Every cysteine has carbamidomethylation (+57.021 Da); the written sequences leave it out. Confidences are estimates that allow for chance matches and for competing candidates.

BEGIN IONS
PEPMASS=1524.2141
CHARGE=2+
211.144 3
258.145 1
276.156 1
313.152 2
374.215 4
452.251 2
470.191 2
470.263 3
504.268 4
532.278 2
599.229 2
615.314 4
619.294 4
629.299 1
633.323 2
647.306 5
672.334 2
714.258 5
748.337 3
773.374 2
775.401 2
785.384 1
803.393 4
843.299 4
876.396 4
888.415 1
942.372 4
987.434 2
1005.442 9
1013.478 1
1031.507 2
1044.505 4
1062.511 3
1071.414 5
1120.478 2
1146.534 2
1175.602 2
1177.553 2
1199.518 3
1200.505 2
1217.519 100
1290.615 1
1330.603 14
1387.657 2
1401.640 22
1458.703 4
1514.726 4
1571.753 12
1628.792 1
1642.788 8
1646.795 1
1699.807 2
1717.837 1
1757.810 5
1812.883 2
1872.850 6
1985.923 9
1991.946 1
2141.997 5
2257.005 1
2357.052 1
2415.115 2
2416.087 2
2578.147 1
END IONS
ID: TGTPIYGTDGVLDDAGIAIPDEQEDEVEK
Posterior probability: 99%
Mods: none
Molecular formula: C130H203N31O53
Matched intensity: 87%
Bond coverage: 20 of 28
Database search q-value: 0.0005
Species: Streptomyces rimosus
Observed mass: 3046.414 Da
Residues whose order the peaks leave open: T1-I5, G7-T8, G10-V11, E26-V27, E28-K29
Assigned peaks: 211.144 (internal PI), 258.145 (y2-H2O), 276.156 (y2), 452.251 (b5-H2O), 470.191 (internal PDEQ), 470.263 (b5), 504.268 (y4), 532.278 (internal PIYGT), 599.229 (internal PDEQE), 615.314 (b6-H2O), 619.294 (y5), 633.323 (b6), 647.306 (internal PIYGTD), 672.334 (b7-H2O), 714.258 (internal PDEQED), 748.337 (y6), 773.374 (b8-H2O), 876.396 (y7), 888.415 (b9-H2O), 987.434 (y8-H2O), 1005.442 (y8), 1044.505 (b11-H2O), 1062.511 (b11), 1120.478 (y9), 1175.602 (b12), 1199.518 (y10-H2O), 1200.505 (y10-NH3), 1217.519 (y10), 1290.615 (b13), 1330.603 (y11), 1387.657 (b14-H2O), 1401.640 (y12), 1514.726 (y13), 1571.753 (y14), 1628.792 (b17-H2O), 1642.788 (y15), 1646.795 (b17), 1699.807 (b18-H2O), 1717.837 (b18), 1757.810 (y16), 1812.883 (b19-H2O), 1872.850 (y17), 1985.923 (y18), 2141.997 (y20), 2257.005 (y21), 2415.115 (y23), 2578.147 (y24)

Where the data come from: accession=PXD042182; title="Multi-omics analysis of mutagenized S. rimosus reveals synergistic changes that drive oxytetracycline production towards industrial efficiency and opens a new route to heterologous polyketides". In terms of species, the sample is from Streptomyces rimosus subsp. rimosus. Recorded for this sample: material: cells. Cleaved with trypsin. Mass spectrometer used: Q Exactive HF. The peak lists were processed by MaxQuant, which moves fragments of known charge to their 1+ m/z.